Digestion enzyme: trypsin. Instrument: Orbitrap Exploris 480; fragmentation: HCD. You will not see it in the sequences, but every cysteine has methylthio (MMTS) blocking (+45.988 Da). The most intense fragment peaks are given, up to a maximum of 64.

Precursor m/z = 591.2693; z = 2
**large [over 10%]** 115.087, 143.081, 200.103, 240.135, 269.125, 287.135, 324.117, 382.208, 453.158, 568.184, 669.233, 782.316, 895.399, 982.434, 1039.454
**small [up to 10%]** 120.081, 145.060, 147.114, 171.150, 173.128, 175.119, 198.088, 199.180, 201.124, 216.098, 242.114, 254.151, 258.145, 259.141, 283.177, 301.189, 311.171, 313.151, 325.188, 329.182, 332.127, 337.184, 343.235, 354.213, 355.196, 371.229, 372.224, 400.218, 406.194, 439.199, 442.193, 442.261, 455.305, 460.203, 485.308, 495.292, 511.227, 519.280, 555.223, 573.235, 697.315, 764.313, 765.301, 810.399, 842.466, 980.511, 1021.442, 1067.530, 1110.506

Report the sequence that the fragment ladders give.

Precursor m/z = 591.2693, charge = 2+, neutral mass = 1180.524 Da.

The y series goes from the C-terminus, and its starting value is water plus a proton (19.018):
y1 175.119: +156.101 = R
y2 324.117: +148.998 = C(+45.99)
y3 453.158: +129.041 = E
y4 568.184: +115.026 = D
y5 669.233: +101.049 = T
y6 782.316: +113.083 = L/I
y7 895.399: +113.083 = L/I
y8 982.434: +87.035 = S
y9 1039.454: +57.020 = G
Interval from the last y ion to the full peptide (MH+): 142.08 = a gap consistent with A + A

Reading from the N-terminal end, the b series starts at a proton (1.007):
b2 143.081: +142.074 = a gap consistent with A + A
b3 200.103: +57.022 = G
b4 287.135: +87.032 = S
b5 400.218: +113.083 = L/I

From these steps alone: (142.074 Da)GSLLTDECR. I and L are not distinguished.

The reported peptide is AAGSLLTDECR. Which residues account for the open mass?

The gap of 142.074 is AA, calculated 142.074.
Whole peptide: calculated 1180.522 Da, measured 1180.524.

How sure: 0.99
Ion assignments:
175.119  y1
324.117  y2
453.158  y3
568.184  y4
669.233  y5
782.316  y6
895.399  y7
982.434  y8
1039.454  y9
143.081  b2
200.103  b3
287.135  b4
400.218  b5
764.313  y6-H2O
439.199  y7-H2O²⁺
1021.442  y9-H2O
511.227  y9-H2O²⁺
269.125  b4-H2O
382.208  b5-H2O
495.292  b6-H2O
115.087  a2
259.141  a4
372.224  a5
145.060  internal-GS
173.128  internal-SL-CO
198.088  internal-AGS-H2O
201.124  internal-SL
216.098  internal-AGS
240.135  internal-GSL-H2O
258.145  internal-GSL
329.182  internal-AGSL
371.229  internal-GSLL